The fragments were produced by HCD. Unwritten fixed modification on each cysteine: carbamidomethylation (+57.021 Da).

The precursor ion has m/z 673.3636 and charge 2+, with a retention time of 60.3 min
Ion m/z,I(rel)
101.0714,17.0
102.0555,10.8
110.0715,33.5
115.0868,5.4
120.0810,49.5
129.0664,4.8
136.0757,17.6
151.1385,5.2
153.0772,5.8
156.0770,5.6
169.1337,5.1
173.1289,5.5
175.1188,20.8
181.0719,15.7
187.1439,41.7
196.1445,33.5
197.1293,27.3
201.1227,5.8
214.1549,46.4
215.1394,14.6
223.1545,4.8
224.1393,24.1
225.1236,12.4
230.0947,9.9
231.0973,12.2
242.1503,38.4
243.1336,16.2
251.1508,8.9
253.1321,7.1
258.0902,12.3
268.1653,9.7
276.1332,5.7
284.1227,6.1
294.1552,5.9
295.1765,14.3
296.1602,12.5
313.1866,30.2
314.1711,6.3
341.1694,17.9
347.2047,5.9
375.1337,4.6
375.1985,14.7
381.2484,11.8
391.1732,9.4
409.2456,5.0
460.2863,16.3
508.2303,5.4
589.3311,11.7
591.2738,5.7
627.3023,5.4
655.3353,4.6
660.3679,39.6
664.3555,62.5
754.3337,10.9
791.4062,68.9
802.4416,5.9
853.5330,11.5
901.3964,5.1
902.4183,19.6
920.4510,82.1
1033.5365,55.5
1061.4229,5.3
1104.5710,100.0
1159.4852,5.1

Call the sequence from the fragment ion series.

The precursor, m/z 673.3636 with charge state 2+, has neutral mass 1344.713 Da.

y-ion ladder, read starting at the C-terminus, from H2O plus a proton (19.018):
y1 175.1188: +156.1010 = R
y3 347.2047: +172.0859 = maybe A + T; order not shown
y4 460.2863: +113.0816 = L/I
y5 589.3311: +129.0448 = E
y6 660.3679: +71.0368 = A
y7 791.4062: +131.0383 = M
y8 920.4510: +129.0448 = E
y9 1033.5365: +113.0855 = L/I
y10 1104.5710: +71.0345 = A
The last y ion falls 241.15 short of MH+, which corresponds to maybe L/I + Q; order not shown

b ladder as read from the N-terminus, with a proton (1.007) as the base:
b2 242.1503: +241.1430 = maybe L/I + Q; order not shown
b3 313.1866: +71.0363 = A

So far the sequence reads {241.1430}ALEMAEL{172.0859}R, with masses in place of the unread parts. L stands for leucine or isoleucine, which have the same mass.

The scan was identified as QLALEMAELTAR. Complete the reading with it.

Gap 241.1430 -> QL (241.143)
Gap 172.0859 -> TA (172.085)
Calculated mass 1344.707 Da; observed 1344.713 Da.

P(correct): 0.99
Fragment matches:
1104.5710 y10+
920.4510 y8+
791.4062 y7+
664.3555 p-H2O++
1033.5365 y9+
214.1549 a2+
187.1439 int. LT-CO
660.3679 y6+
242.1503 b2+
313.1866 b3+
197.1293 int. LT-H2O
224.1393 b2-H2O+
175.1188 y1+
101.0714 a1+
460.2863 y4+
243.1336 int. LE
215.1394 int. LT
295.1765 b3-H2O+
296.1602 b3-NH3+
225.1236 b2-NH3+
589.3311 y5+
102.0555 immonium E
314.1711 int. ALE
347.2047 y3+
409.2456 b4-NH3+